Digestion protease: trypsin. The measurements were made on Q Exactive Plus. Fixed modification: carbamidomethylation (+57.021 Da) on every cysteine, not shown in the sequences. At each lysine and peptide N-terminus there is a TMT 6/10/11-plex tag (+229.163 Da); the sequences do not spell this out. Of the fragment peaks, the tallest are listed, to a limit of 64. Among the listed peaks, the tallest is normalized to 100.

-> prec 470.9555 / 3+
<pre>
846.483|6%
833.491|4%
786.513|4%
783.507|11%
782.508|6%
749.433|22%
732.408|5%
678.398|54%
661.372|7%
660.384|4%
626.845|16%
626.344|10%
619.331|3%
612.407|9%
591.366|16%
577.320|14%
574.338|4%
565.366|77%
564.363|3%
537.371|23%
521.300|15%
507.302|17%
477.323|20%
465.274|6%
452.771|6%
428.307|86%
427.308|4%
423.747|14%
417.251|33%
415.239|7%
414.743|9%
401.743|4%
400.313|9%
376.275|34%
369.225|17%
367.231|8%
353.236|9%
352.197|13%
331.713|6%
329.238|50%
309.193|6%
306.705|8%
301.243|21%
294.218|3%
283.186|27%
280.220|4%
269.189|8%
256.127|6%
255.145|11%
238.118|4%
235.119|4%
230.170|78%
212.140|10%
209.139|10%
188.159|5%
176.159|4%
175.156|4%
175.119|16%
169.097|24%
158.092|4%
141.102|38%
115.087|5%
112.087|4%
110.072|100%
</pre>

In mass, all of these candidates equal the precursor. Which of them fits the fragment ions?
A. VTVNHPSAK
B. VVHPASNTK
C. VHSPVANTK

The peptide is VVHPASNTK (B). For the b and y ions, the match counts are 2 for A, 13 for B and 4 for C.

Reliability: 0.99
Fragment annotation:
110.072  imm. H
141.102  internal-PA-CO
169.097  internal-PA
230.170  intact tag
235.119  internal-HP
238.118  internal-PAS-H2O
256.127  internal-PAS
283.186  b3^2+
301.243  a1
329.238  b1
331.713  b4^2+
367.231  b5^2+
376.275  y1
400.313  a2
401.743  b6-H2O^2+
414.743  y6-H2O^2+
415.239  y6-NH3^2+
423.747  y6^2+
428.307  b2
465.274  precursor-NH3^3+
477.323  y2
537.371  a3
565.366  b3
574.338  y3-NH3
591.366  y3
660.384  y4-H2O
661.372  y4-NH3
678.398  y4
732.408  y5-NH3
749.433  y5
846.483  y6